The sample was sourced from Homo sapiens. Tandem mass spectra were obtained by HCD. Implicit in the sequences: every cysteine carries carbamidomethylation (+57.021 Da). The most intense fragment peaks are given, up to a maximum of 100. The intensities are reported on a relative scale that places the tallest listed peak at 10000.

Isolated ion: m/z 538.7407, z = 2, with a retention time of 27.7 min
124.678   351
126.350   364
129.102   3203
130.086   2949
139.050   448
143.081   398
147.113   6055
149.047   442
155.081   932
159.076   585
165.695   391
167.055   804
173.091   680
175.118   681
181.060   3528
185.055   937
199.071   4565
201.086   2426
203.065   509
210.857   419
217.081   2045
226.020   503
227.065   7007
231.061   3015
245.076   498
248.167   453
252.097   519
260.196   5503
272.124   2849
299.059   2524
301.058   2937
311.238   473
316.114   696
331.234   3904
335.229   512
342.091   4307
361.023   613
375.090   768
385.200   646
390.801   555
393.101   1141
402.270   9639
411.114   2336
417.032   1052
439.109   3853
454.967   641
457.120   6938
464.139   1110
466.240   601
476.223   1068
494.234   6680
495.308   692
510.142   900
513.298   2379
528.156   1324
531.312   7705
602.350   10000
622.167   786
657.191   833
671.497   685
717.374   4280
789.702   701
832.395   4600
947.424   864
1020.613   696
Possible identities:
- EDDDAEAALK [confident, 99%]
Molecular formula: C43H69N11O21
Calculated mass: 1075.4669 Da
Intensity explained: 66%
Cleavages seen: 9 of 9
Neutral mass: 1075.467 Da
Order taken from the database: none
Marked peaks: {"y6+": 602.350, "y4+": 402.270, "y5+": 531.312, "b2-H2O+": 227.065, "b4-H2O+": 457.120, "y1+": 147.113, "y2+": 260.196, "y8+": 832.395, "b3-H2O+": 342.091, "y7+": 717.374, "y3+": 331.234, "y1-H2O+": 129.102, "int(DD)": 231.061, "y1-NH3+": 130.086, "int(AEA)": 272.124, "int(AE)": 201.086, "y5-H2O+": 513.298, "a2+": 217.081, "b5-H2O+": 528.156, "y9+": 947.424, "b6-H2O+": 657.191, "int(DAE)": 316.114, "int(AE-CO)": 173.091, "int(DD-CO)": 203.065, "b2+": 245.076, "int(AA)": 143.081}